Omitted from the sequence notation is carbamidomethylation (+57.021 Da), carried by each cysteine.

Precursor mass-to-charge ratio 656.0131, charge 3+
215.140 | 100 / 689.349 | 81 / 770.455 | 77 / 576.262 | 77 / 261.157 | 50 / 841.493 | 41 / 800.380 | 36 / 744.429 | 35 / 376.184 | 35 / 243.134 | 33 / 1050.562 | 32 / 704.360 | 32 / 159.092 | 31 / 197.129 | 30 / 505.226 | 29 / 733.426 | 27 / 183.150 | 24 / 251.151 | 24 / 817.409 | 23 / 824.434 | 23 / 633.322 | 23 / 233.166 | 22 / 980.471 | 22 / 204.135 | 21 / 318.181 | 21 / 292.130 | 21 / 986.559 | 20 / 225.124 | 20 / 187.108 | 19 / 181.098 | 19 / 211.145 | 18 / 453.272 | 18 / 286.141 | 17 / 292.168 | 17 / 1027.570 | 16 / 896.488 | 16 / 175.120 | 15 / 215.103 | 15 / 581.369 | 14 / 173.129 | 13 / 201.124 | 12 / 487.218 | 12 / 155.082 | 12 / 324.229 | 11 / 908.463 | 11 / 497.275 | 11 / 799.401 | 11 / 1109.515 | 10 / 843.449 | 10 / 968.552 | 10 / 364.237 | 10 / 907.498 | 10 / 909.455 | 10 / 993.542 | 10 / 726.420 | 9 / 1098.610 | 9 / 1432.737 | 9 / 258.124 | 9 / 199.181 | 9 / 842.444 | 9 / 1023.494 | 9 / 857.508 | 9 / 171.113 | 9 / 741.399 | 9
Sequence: (ac)-SIYKPILEYQLAEDGGK
Match confidence: probable
Mass error: +4.0 ppm; Explained intensity: 54%; Measured neutral mass: 1965.017 Da
Peak labels: a2 at 215.14; y7 at 689.35; y6 at 576.26; y3 at 261.16; y8-NH3 at 800.38; b6 at 744.43; y4 at 376.18; b2 at 243.13; y5 at 505.23; internal-PI-CO at 183.15; y8 at 817.41; y9 at 980.47; y2 at 204.14; internal-YQ at 292.13; b8 at 986.56; b2-H2O at 225.12; y2-NH3 at 187.11; internal-PI at 211.15; internal-PILE at 453.27; internal-YK at 292.17; y5-H2O at 487.22; internal-PIL at 324.23; y8-H2O at 799.40; y10 at 1109.52; b8-H2O at 968.55; b6-H2O at 726.42; y13 at 1432.74; b7 at 857.51

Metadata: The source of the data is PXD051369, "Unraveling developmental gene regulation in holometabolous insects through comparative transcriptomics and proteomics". The sample originates from Bombyx mori. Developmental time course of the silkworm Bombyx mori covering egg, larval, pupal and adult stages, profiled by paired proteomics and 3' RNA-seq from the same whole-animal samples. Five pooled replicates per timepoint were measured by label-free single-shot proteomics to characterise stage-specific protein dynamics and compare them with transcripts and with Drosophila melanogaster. Experimental condition: material: whole animal; time: pupa, day 3 post-pupation; stage: pupa. Digestion: trypsin. Tandem mass spectra were obtained on Orbitrap Exploris 480 by means of HCD fragmentation.